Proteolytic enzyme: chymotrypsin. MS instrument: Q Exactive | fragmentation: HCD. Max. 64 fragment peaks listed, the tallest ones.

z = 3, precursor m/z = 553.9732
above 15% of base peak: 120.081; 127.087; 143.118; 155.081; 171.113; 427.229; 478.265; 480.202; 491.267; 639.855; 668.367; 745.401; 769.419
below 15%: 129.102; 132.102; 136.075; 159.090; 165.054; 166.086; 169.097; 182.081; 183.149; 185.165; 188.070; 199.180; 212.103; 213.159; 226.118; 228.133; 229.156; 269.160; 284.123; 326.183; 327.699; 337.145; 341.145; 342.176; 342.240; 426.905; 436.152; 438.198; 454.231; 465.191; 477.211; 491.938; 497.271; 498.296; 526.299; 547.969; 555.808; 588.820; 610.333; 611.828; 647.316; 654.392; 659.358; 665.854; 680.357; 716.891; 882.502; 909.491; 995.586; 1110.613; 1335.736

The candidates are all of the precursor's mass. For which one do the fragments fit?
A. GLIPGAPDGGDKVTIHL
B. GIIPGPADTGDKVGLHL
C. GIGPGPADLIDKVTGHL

It's C: GIGPGPADLIDKVTGHL.

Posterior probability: 99%
Assigned peaks: 132.10 y1 | 269.16 y2 | 326.18 y3 | 427.23 y4 | 526.30 y5 | 654.39 y6 | 327.70 y6(2+) | 769.42 y7 | 882.50 y8 | 995.59 y9 | 498.30 y9(2+) | 1110.61 y10 | 555.81 y10(2+) | 639.86 y12(2+) | 1335.74 y13 | 668.37 y13(2+) | 716.89 y14(2+) | 478.27 y14(3+) | 745.40 y15(2+) | 497.27 y15(3+) | 171.11 b2 | 228.13 b3 | 647.32 b8-18 | 659.36 b14-17(2+) | 143.12 a2 | 547.97 p-18(3+) | 127.09 int(GP-28) | 155.08 int(GP) | 169.10 int(PA) | 212.10 int(GPG) | 226.12 int(GPA) | 284.12 int(PAD) | 341.15 int(GPAD) | 438.20 int(PGPAD)